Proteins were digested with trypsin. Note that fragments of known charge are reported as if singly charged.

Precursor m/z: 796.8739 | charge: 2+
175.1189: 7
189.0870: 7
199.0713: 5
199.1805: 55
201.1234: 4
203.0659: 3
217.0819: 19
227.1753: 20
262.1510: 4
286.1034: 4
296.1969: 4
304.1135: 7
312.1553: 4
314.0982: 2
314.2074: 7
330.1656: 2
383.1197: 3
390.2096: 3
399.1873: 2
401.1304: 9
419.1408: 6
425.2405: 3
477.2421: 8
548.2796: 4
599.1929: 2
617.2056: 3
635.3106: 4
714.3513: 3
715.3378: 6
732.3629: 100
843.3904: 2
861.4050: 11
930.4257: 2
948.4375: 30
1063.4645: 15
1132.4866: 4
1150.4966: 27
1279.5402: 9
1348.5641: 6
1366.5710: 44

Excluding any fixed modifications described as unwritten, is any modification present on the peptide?
No modification to report.

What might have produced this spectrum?
LISESDSEPSASQSR, probability 0.99

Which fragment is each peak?
732.3629 [y(7)], 199.1805 [a(2)], 1366.5710 [y(13)], 948.4375 [y(9)], 1150.4966 [y(11)], 227.1753 [b(2)], 217.0819 [int SE], 1063.4645 [y(10)], 861.4050 [y(8)], 1279.5402 [y(12)], 477.2421 [y(4)], 189.0870 [int SE-CO], 304.1135 [int SES], 314.2074 [b(3)], 175.1189 [y(1)], 419.1408 [int SESD], 1348.5641 [y(13)-H2O], 715.3378 [y(7)-NH3], 199.0713 [int SE-H2O], 635.3106 [y(6)], 286.1034 [int SES-H2O], 296.1969 [b(3)-H2O], 548.2796 [y(5)], 312.1553 [int ISE-H2O], 1132.4866 [y(11)-H2O], 201.1234 [int IS], 262.1510 [y(2)], 390.2096 [y(3)], 714.3513 [y(7)-H2O], 203.0659 [int SD], 425.2405 [b(4)-H2O], 843.3904 [y(8)-H2O], 330.1656 [int ISE], 930.4257 [y(9)-H2O]

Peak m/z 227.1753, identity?
That's b(2) at m/z 227.1753, in other words the first 2 residues (LI), charge 1+.